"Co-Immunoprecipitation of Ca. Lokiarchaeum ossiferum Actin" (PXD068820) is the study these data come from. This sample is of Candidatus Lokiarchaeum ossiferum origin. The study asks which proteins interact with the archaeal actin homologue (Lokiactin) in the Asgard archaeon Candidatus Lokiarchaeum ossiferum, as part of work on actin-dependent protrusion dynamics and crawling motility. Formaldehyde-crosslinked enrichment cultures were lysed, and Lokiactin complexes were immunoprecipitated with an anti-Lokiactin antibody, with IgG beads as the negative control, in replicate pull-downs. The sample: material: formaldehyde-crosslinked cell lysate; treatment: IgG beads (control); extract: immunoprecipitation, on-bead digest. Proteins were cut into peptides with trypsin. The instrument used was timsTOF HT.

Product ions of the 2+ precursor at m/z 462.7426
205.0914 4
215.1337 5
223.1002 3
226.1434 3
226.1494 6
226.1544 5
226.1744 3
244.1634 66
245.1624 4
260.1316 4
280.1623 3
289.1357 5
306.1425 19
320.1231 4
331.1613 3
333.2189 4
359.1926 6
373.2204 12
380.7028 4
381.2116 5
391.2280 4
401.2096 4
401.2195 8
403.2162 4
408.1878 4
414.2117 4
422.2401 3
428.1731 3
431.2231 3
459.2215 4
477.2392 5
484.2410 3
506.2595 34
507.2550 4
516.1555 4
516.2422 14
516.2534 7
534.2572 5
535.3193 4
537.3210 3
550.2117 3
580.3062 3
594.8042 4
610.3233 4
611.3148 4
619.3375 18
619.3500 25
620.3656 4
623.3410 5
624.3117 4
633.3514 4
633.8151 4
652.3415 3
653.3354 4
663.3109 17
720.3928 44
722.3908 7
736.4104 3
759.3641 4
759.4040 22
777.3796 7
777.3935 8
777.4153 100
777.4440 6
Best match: FGTLFDPK
Match confidence: 0.99
Chemical formula: C45H65N9O12 | Calculated mass: 923.4753 Da | Error: -5.0 ppm | Cleavages seen: 6 of 7 | Source protein: Tubulin-like protein CetZ (NEF87_000710, A0ABY6HLN7) | Species: Candidatus Lokiarchaeum
Fragment ions:
y2-H2O	226.1544
y2	244.1634
b3	306.1425
y3	359.1926
y7-NH3++	380.7028
b4-H2O	401.2195
y4	506.2595
y5	619.3500
b6-H2O	663.3109
y6	720.3928
y7-H2O	759.4040
y7	777.4153